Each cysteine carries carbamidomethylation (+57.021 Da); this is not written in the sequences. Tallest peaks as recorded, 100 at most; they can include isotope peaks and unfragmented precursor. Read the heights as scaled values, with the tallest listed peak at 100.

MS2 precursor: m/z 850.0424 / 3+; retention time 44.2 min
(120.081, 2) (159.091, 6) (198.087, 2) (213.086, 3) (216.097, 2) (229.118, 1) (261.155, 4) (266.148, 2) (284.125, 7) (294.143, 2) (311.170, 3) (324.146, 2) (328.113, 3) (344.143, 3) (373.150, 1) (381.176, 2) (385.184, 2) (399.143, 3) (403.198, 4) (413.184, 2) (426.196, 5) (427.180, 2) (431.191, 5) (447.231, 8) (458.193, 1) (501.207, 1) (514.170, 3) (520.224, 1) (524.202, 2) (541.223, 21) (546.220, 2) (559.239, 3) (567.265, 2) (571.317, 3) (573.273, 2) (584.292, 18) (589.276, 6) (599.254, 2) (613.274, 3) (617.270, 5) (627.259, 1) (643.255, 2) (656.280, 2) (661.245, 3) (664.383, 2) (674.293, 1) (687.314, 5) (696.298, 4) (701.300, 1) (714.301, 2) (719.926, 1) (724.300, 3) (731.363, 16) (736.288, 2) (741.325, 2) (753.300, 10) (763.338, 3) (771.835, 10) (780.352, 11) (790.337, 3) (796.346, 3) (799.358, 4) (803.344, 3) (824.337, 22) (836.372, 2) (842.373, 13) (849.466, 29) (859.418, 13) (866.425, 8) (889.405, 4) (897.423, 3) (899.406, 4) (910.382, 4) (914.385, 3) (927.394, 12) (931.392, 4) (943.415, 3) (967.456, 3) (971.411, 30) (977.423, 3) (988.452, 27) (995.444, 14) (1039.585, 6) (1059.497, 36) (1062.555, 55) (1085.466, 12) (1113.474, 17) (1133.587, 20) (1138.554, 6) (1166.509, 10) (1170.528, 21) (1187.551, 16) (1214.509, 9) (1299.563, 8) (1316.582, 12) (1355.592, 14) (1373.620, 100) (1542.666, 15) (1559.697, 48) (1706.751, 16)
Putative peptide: QSLDDPDAFWGEQAEQFHWNK
Confidence: confident
PTMs: none
Precursor error: -1.5 ppm
Intensity explained: 61%
Bond coverage: 15 of 20
Order taken from the database: Q1-S2, L3-D5, G11-E12, N20-K21
Peaks accounted for: y2 = 261.155, y3 = 447.231, y4 = 584.292, y5 = 731.363, y6 = 859.418, y7 = 988.452, y8 = 1059.497, y9 = 1187.551, y11 = 1373.620, y11++ = 687.314, y12 = 1559.697, y12++ = 780.352, y13 = 1706.751, y14++ = 889.405, y16++ = 995.444, b2 = 216.097, b5 = 559.239, b6 = 656.280, y4-NH3 = 567.265, y9-NH3 = 1170.528, y10-NH3 = 1299.563, y12-NH3++ = 771.835, b2-H2O = 198.087, b3-H2O = 311.170, b4-H2O = 426.196, b4-NH3 = 427.180, b5-H2O = 541.223, b7-H2O = 753.300, b8-H2O = 824.337, b9-H2O = 971.411, b11-H2O = 1214.509, int(DP) = 213.086, int(LD) = 229.118, int(PDA) = 284.125, int(HW) = 324.146, int(DDP) = 328.113, int(LDD) = 344.143, int(WGE) = 373.150, int(PDAF) = 431.191, int(WGEQ) = 501.207, int(PDAFW) = 617.270, int(PDAFWG) = 674.293, Imm-F = 120.081, Imm-W = 159.091

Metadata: Taxon: Polytomella sp. SAG 198.80. Sample conditions: strain: SAG 198.80; material: cells; medium: HBP medium with butyrate (1 gC/L); time: exponential growth phase. The sample was digested using trypsin. Run on Q Exactive HF.